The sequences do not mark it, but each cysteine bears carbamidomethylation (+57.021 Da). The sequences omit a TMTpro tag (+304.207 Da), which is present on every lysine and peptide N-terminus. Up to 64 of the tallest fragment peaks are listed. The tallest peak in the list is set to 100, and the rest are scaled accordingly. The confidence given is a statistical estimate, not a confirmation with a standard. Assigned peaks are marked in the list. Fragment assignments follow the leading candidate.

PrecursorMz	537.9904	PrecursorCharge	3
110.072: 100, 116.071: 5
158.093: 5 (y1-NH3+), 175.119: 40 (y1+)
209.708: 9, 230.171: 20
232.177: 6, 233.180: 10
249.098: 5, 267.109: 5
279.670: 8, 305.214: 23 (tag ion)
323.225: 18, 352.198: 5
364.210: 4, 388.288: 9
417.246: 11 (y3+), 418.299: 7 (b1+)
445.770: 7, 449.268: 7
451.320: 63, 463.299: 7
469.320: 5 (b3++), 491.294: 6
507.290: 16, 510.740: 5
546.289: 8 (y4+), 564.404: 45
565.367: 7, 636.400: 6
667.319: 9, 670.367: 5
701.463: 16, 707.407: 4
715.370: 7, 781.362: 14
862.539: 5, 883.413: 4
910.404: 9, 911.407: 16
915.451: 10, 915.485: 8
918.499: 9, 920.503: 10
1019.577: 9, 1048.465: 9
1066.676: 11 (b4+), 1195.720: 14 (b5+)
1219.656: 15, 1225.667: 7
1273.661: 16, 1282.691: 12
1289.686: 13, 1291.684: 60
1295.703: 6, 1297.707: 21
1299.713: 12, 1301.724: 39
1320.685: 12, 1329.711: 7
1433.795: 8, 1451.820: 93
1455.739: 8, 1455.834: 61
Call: LSKEEIER
Confidence: 0.90
Modified residues: only the fixed ones | Chemical formula: C58[13C]14H124N14[15N]4O22 | Error: +0.3 ppm | Matched intensity: 12% | Cleavages seen: 5 of 7 | From protein: Heat shock cognate 71 kDa protein-like (LOC103059585, A0A9F2WEE5) | Residues: 510-517 | Taxon: Python bivittatus | Residues whose order the peaks leave open: S2-K3, I6-E7

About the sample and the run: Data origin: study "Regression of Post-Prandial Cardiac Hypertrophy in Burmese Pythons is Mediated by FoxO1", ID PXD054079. Derived from Python bivittatus. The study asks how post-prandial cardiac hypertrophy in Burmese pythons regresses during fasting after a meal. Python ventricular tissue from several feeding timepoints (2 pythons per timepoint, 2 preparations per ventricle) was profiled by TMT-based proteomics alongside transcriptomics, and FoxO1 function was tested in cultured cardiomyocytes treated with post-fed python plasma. Conditions of this sample: material: heart ventricle tissue; mixed: pooled feeding timepoints (TMT multiplex). Digestion enzyme: trypsin. Data were collected on Q Exactive HF-X. The software merged each recognised isotope cluster into one peak at charge 1.